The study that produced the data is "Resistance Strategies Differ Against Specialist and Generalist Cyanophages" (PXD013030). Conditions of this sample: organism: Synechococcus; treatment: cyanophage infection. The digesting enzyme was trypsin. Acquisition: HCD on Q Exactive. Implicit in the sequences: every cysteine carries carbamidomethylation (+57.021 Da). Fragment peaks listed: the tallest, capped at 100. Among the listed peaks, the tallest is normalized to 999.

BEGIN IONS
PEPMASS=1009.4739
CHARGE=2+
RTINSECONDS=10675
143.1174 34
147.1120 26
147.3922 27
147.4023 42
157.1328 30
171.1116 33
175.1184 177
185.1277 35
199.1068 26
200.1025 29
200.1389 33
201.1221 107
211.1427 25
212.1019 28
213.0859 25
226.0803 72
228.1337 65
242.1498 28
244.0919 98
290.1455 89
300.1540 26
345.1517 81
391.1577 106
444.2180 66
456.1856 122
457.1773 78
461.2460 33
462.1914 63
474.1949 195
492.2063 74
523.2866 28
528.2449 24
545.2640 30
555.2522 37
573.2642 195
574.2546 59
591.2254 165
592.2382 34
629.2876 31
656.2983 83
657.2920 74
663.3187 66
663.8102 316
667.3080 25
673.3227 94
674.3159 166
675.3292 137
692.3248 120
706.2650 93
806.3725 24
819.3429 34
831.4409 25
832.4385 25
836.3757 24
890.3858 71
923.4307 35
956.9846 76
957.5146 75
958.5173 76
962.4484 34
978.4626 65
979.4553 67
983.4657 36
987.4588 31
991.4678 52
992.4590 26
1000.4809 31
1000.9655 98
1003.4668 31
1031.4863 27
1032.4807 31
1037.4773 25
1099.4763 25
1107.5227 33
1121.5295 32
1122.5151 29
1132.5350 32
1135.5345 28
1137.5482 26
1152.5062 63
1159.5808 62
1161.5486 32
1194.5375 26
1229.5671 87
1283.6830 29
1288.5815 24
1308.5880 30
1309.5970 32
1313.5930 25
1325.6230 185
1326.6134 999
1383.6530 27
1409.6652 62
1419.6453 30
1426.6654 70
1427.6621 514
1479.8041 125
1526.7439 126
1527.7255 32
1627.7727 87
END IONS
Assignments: 157.1328 is int IA-CO | 171.1116 is int TP-CO | 175.1184 is y1 | 185.1277 is int IA | 199.1068 is int TP | 201.1221 is int TV | 226.0803 is b2-H2O | 244.0919 is b2 | 290.1455 is y2 | 300.1540 is int ALN(+0.98) | 391.1577 is b3 | 462.1914 is y4 | 474.1949 is b4-H2O | 492.2063 is b4 | 573.2642 is b5-H2O | 574.2546 is b5-NH3 | 591.2254 is y5 | 663.8102 is y12^2 | 674.3159 is b6-H2O | 692.3248 is b6 | 706.2650 is y6 | 819.3429 is y7 | 890.3858 is y8 | 1000.9655 is precursor-NH3^2 | 1003.4668 is y9 | 1229.5671 is y11 | 1308.5880 is y12-H2O | 1309.5970 is y12-NH3 | 1326.6134 is y12 | 1409.6652 is y13-H2O | 1427.6621 is y13 | 1526.7439 is y14 | 1627.7727 is y15
First choice: ENFTVTPPEIALN(+0.98)EGDDR
Estimated probability: 99%
Mods: deamidation on N13
Molecular formula: C86H132N22O34
Calculated monoisotopic mass: 2016.9276 Da
Error: +2.8 ppm
Cleavages seen: 14 of 17
Observed mass: 2016.933 Da
Residues the ladder does not order: E1-N2, P8-E9, G15-D16